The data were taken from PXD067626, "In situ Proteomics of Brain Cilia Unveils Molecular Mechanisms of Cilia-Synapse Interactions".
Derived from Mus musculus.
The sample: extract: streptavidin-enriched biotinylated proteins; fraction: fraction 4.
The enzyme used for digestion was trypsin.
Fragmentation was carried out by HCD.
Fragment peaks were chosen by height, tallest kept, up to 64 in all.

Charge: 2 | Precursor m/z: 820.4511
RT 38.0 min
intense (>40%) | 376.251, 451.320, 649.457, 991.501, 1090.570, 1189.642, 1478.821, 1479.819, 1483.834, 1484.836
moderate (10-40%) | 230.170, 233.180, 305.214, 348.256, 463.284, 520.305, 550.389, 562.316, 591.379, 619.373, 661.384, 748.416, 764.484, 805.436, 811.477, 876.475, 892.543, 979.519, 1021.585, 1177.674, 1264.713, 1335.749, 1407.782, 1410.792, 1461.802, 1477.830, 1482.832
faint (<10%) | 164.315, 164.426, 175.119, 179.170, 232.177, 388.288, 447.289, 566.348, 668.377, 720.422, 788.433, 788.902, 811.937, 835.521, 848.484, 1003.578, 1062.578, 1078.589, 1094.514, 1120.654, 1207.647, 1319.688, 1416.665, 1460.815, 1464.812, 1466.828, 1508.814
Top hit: [+304.2071]-AADVPANMDK[+304.2071] (0.99)
PTMs: a TMTpro tag on the N-terminus and a TMTpro tag on K10
Precursor error: -1.2 ppm
Share of listed intensity explained: 19%
Bond coverage: 6 of 9
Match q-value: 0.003
Species: Mus musculus
Precursor neutral mass: 1638.888 Da
Order not fixed by the main ion series: P5-M8
Assigned peaks: y1 451.320; y2 566.348; y6 979.519; y7 1078.589; b1 376.251; b2 447.289; b3 562.316; b4 661.384; a1 348.256; p-NH3^2+ 811.937; tag ion 305.214